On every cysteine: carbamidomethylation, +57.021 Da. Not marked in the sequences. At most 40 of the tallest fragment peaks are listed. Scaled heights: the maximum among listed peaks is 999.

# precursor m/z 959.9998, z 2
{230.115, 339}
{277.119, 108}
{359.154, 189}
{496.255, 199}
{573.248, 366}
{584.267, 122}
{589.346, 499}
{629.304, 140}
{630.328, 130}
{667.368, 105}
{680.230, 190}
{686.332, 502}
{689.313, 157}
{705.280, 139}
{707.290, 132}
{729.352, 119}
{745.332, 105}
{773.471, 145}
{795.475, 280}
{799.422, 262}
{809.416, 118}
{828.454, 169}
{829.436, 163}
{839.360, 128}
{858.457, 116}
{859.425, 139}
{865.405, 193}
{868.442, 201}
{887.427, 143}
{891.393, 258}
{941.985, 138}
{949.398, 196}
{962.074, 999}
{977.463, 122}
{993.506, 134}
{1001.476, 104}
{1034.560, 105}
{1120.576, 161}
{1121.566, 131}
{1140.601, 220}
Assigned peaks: [(589.346, "y5"), (773.471, "y7"), (1120.576, "y10"), (573.248, "b5"), (686.332, "b6"), (799.422, "b7"), (829.436, "y15-NH3²⁺"), (868.442, "b8-H2O"), (359.154, "int(TEQ)")]
Proposed sequence: [Acetyl]-TTEQALLSMEALPLGFR
Match confidence: 0.90
Also possible: none found
Modifications: acetylation on the N-terminus
Monoisotopic mass: 1917.9870 Da
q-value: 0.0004

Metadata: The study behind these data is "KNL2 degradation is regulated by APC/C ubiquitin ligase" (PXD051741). The specimen is from Arabidopsis thaliana. Recorded for this sample: extract: IgG bead affinity purification, in-gel tryptic digest. Proteolysis was carried out with trypsin. The spectra were recorded on maXis.